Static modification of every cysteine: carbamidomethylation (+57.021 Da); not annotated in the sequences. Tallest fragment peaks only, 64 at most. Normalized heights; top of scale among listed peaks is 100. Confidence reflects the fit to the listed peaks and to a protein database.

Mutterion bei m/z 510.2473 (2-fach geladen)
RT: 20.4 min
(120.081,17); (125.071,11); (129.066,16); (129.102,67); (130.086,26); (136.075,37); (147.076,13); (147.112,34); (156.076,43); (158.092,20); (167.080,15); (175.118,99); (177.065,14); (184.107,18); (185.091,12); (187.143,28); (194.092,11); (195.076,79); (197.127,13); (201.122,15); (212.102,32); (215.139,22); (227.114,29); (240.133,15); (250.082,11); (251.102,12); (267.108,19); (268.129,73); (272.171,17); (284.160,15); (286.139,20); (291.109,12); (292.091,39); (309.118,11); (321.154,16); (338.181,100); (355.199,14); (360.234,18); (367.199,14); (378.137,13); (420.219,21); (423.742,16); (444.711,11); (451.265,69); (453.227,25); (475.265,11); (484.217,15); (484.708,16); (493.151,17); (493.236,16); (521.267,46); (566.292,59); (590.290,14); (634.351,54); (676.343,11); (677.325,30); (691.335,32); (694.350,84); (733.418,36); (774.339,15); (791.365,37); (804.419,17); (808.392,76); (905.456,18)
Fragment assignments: y1 +R (175.118); y2 +Y (338.181); y3 +I (451.265); y4 +D (566.292); y5 +Q (694.350); y6 +N (808.392); y7++ +P (453.227); b2 +NP (212.102); y1-NH3 (158.092); y2-NH3 (321.154); y5-H2O (676.343); y5-NH3 (677.325); y6-NH3 (791.365); y7-NH3++ (444.711); b2-H2O (194.092); b2-NH3 (195.076); b3-NH3 (309.118); a2 (184.107); imm. Y (136.075)
Ranking:
1) NPNQDIYR - 0.99
Molecular formula: C43H66N14O15
Error: -3.1 ppm
Backbone bonds with an ion: 7 of 7
From protein: Peptidyl-prolyl cis-trans isomerase-like 4 (Ppil4, Q9CXG3)
Position in protein: 406-413
Measured neutral mass: 1018.480 Da

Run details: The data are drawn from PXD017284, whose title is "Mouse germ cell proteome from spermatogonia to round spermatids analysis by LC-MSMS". The sample was sourced from Mus musculus. The sample was digested using trypsin. The peptide ions were fragmented by HCD; the mass spectrometer was Q Exactive HF.